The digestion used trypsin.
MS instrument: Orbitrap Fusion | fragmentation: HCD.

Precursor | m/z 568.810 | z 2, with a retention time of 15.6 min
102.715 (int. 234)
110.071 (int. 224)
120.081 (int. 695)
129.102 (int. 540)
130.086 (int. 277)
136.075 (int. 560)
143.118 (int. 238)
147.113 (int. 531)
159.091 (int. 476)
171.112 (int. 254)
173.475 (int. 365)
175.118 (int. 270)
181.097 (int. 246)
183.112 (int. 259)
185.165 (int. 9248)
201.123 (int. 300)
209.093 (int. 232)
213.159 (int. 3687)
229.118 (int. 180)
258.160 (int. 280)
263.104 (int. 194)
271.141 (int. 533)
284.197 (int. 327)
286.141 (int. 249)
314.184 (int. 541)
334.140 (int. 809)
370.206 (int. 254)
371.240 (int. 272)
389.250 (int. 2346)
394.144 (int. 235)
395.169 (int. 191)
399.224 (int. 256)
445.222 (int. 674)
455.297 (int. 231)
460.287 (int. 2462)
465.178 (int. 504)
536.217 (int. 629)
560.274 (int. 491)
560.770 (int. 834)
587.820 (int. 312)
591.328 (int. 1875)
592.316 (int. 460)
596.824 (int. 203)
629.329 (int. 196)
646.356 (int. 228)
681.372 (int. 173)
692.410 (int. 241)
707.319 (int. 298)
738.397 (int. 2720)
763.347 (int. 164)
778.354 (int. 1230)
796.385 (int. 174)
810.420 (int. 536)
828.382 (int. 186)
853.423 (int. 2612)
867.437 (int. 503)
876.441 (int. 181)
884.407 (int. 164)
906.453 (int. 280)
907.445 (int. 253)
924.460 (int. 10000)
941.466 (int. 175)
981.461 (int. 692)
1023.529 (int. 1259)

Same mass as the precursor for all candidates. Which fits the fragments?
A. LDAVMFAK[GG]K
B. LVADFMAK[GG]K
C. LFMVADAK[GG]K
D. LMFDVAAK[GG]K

Candidate B.

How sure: 99%
Labelled peaks: 120.081 (immonium F), 129.102 (y1-H2O), 130.086 (y1-NH3), 143.118 (int. VA-CO), 147.113 (y1), 171.112 (int. VA), 185.165 (a2), 213.159 (b2), 263.104 (int. DF), 284.197 (b3), 286.141 (int. VAD), 314.184 (int. AK[GG]), 334.140 (int. ADF), 371.240 (y2-H2O), 389.250 (y2), 394.144 (int. DFM), 399.224 (b4), 445.222 (int. MAK[GG]), 460.287 (y3), 465.178 (int. ADFM), 591.328 (y4), 738.397 (y5), 853.423 (y6), 906.453 (y7-H2O), 924.460 (y7), 1023.529 (y8)